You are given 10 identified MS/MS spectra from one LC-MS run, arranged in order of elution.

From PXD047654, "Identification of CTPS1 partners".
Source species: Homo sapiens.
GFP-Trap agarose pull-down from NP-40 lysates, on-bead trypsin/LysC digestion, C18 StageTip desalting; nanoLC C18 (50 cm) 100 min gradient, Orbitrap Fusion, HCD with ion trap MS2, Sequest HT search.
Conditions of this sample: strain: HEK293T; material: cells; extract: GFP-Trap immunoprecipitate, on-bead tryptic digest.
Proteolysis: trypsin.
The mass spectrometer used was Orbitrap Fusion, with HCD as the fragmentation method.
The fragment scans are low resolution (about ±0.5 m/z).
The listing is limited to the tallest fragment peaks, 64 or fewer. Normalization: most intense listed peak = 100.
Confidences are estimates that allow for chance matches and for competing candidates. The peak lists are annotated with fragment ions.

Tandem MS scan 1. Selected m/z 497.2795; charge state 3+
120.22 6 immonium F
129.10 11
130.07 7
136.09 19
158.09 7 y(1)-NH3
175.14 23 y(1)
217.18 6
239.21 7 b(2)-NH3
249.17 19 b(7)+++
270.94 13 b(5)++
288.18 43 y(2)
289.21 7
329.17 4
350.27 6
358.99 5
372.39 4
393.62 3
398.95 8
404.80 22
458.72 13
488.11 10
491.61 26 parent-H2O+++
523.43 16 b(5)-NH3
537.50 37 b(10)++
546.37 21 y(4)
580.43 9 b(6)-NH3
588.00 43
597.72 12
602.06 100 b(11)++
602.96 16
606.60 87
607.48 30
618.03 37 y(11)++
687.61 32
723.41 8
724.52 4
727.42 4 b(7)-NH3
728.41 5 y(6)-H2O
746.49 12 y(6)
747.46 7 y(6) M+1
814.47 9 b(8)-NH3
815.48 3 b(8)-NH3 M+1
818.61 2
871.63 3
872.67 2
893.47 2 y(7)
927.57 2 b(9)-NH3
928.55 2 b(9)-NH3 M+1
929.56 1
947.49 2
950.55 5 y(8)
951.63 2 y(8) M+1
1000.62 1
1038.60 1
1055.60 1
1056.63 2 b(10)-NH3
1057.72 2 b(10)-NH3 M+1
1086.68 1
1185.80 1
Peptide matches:
1. VRAGRGFSLEELR (99%)

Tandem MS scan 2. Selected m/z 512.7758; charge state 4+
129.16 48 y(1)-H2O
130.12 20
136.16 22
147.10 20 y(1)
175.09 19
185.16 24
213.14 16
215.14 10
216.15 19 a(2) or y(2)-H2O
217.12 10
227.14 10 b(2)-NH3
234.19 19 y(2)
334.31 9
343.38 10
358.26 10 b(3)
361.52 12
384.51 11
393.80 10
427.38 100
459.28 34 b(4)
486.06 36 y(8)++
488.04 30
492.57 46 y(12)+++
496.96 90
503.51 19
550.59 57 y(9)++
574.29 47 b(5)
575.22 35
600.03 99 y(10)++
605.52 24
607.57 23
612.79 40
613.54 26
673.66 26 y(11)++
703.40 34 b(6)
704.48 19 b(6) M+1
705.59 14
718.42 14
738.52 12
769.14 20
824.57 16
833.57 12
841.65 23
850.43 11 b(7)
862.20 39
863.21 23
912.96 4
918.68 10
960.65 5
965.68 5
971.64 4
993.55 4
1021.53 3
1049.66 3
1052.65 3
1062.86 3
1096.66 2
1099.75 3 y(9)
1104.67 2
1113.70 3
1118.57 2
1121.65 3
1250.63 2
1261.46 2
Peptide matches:
1. SRNTDEM(+15.99)VELRILLQSK (99%)

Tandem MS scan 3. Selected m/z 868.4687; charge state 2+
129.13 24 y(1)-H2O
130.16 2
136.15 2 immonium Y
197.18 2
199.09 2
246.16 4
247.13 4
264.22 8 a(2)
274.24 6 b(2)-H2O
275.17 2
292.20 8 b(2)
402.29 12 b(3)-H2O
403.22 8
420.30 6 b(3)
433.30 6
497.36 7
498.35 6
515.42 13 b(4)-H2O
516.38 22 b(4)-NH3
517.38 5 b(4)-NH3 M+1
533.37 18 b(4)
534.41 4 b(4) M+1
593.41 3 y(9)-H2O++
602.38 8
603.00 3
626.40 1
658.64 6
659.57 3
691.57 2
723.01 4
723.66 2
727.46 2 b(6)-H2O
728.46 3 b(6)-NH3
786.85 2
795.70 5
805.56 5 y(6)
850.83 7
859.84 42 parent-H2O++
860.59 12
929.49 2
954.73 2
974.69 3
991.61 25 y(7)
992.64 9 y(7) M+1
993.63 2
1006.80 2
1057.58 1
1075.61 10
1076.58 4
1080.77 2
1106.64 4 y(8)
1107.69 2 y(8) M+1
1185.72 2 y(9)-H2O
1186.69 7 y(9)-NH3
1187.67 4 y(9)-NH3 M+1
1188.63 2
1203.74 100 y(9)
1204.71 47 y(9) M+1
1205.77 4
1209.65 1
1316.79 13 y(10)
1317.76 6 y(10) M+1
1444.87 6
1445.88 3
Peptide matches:
1. QYKIPDWFLNRQK (99%)

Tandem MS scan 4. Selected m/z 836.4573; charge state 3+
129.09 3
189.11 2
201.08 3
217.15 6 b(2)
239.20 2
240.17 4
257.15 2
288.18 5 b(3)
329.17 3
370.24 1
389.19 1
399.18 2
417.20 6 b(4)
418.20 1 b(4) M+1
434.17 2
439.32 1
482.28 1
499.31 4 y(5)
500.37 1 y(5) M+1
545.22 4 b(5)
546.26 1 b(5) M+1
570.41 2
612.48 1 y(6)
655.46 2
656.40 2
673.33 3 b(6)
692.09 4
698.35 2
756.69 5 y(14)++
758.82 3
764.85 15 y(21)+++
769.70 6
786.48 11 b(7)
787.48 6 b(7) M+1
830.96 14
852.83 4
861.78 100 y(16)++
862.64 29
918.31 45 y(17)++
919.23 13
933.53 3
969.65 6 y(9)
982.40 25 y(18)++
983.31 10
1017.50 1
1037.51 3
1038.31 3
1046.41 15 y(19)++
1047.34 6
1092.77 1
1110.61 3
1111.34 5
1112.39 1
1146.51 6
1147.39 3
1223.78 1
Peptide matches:
1. SEAEQKLPLGTRLDQQTLPLGGR (99%)

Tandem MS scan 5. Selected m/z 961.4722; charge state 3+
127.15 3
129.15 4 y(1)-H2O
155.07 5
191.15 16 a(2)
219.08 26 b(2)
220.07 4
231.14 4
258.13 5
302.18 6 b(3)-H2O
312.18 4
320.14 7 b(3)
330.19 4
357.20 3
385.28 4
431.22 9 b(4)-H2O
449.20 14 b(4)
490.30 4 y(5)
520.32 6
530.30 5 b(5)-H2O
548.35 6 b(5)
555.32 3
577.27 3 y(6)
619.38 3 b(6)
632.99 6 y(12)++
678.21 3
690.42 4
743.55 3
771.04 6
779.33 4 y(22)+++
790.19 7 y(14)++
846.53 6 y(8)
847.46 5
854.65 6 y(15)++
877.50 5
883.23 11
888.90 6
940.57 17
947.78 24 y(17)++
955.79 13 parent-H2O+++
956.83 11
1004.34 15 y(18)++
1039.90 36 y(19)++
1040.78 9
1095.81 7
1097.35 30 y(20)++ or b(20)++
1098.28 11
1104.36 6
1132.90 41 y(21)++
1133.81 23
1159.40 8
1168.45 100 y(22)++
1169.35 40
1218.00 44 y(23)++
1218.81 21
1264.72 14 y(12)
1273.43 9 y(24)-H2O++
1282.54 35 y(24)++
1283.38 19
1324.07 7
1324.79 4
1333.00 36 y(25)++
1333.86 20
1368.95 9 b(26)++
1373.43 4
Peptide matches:
1. M(+15.99)ATEVAADALGEEWKGYVVRISGGNDK (99%)

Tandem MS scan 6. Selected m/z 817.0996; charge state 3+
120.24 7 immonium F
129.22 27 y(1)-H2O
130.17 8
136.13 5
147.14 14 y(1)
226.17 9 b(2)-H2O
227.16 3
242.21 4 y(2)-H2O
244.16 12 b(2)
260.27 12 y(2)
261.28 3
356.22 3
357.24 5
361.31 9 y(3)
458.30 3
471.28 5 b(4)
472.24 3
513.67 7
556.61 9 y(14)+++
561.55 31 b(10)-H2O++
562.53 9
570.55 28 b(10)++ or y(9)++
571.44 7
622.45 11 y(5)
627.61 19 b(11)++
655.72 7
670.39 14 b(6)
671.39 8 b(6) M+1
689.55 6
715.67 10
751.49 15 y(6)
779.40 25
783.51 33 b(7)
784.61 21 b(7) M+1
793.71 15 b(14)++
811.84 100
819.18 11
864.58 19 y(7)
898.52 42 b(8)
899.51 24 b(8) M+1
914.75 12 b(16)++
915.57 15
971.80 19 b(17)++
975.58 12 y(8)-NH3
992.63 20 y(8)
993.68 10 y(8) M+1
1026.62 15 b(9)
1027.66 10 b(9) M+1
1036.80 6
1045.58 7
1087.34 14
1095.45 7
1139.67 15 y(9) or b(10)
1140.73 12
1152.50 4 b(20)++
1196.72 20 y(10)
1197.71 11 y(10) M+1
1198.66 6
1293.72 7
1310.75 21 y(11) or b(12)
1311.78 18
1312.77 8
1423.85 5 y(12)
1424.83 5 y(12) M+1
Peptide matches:
1. DQARQALDKLNGFQLENFTLK (99%)

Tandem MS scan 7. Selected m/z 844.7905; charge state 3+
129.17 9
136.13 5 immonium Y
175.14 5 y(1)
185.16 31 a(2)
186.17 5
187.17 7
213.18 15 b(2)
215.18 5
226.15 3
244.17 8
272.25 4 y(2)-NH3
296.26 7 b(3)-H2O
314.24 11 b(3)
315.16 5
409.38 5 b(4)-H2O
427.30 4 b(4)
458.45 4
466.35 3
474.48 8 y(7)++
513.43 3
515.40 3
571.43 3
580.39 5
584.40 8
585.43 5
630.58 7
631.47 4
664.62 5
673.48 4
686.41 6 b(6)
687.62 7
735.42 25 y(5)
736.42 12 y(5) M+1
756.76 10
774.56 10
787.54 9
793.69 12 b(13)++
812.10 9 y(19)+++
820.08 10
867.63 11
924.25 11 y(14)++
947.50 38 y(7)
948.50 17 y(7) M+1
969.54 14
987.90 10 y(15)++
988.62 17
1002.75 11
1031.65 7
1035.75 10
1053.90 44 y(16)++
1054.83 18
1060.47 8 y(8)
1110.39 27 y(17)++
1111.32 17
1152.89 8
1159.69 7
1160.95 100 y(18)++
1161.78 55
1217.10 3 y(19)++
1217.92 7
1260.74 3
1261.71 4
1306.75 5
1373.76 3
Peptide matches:
1. VITIMQNPRQYKIPDWFLNR (99%)

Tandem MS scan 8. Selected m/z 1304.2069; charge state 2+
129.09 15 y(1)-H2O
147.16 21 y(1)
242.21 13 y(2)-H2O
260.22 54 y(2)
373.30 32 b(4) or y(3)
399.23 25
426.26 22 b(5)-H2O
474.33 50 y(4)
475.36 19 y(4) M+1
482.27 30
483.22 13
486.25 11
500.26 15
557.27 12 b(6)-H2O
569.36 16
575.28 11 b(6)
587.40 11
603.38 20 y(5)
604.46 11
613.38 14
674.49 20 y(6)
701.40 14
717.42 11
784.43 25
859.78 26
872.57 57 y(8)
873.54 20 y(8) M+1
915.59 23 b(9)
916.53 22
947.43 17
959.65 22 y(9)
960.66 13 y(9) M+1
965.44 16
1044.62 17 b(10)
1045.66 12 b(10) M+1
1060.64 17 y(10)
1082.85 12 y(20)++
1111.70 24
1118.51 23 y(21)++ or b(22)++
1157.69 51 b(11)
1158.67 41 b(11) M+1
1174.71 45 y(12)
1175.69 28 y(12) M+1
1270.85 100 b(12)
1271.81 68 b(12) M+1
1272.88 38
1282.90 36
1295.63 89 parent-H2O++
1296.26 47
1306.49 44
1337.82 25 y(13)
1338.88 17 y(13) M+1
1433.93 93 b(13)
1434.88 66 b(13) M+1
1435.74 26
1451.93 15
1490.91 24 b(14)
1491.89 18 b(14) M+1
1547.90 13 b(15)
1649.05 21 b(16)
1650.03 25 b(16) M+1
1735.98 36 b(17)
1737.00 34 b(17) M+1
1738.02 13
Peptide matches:
1. ATVTAMIARELLYGGTSPTAETILK (99%)

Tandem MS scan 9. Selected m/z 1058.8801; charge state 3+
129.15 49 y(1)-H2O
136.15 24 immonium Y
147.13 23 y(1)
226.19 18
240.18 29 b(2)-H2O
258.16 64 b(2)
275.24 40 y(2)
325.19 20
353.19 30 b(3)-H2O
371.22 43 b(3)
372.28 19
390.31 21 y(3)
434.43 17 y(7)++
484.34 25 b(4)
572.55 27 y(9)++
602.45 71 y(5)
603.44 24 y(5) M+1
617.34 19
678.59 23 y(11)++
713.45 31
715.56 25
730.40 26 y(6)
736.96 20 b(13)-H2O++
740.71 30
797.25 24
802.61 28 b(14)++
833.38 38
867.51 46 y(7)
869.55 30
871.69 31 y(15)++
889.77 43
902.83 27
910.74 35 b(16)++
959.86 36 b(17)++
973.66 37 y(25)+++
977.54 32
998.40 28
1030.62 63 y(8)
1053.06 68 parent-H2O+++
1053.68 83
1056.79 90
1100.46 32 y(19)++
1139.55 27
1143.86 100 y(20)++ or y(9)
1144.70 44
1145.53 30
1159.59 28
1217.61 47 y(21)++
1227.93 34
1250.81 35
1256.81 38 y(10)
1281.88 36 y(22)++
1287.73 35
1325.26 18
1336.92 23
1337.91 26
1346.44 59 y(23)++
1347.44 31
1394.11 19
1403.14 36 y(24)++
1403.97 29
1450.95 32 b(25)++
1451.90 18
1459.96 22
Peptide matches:
1. EQILEEFSKVTEGLTDVILYHQPDDKK (99%)

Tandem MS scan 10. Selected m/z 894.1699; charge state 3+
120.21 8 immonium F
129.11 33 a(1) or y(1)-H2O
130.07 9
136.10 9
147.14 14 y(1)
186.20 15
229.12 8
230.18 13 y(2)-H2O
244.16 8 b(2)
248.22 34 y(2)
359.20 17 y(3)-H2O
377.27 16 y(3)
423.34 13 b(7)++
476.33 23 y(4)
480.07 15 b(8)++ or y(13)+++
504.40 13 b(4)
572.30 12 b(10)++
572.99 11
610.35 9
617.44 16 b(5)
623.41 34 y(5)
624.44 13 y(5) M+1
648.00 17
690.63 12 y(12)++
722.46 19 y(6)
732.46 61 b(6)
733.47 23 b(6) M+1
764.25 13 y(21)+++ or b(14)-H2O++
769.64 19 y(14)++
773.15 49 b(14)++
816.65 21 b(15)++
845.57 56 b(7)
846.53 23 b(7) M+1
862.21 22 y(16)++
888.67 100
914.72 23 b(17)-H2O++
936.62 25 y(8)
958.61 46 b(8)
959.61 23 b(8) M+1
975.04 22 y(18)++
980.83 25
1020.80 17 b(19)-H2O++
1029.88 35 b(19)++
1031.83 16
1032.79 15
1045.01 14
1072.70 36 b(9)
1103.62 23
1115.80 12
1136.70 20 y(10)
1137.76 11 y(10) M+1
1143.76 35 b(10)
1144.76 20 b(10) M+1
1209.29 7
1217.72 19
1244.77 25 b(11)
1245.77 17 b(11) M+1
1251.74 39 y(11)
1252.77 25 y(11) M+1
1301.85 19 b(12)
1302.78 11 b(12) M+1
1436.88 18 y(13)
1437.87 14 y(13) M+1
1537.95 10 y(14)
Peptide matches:
1. RSFLLDLLNATGKDSLTLVFVETK (99%)